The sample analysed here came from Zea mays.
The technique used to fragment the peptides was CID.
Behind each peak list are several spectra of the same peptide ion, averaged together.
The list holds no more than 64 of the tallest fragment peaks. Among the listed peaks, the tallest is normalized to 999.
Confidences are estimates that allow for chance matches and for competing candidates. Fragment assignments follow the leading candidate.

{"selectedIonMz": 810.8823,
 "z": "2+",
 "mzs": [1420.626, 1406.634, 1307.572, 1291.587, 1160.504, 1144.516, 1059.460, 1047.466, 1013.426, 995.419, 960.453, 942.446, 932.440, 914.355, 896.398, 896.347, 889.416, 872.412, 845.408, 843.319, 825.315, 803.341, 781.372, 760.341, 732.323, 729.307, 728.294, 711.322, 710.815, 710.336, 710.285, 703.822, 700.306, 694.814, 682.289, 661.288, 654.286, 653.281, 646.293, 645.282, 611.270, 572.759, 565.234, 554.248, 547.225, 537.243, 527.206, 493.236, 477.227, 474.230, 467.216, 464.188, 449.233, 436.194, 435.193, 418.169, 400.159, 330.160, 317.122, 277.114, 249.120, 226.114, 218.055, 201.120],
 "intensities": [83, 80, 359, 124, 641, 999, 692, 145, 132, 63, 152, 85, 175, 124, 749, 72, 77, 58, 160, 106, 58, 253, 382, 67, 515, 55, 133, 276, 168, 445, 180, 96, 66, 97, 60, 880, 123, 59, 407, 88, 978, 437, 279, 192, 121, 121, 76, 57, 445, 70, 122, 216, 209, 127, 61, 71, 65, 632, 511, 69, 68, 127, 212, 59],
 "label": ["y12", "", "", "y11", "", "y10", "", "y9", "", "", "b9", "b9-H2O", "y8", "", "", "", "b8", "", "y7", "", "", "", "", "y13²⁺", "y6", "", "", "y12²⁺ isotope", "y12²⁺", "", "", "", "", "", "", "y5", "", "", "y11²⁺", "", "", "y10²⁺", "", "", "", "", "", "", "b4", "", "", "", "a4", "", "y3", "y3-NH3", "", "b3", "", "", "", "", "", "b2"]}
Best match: TVEFPDSLAPEQC[Carbamidomethyl]K
Probability: 99%
Runners-up: -
Modifications: carbamidomethylation on C13; Calculated monoisotopic mass: 1619.7501 Da; Bonds covered: 10 of 13; Residues whose order the peaks leave open: P10-E11, Q12-K14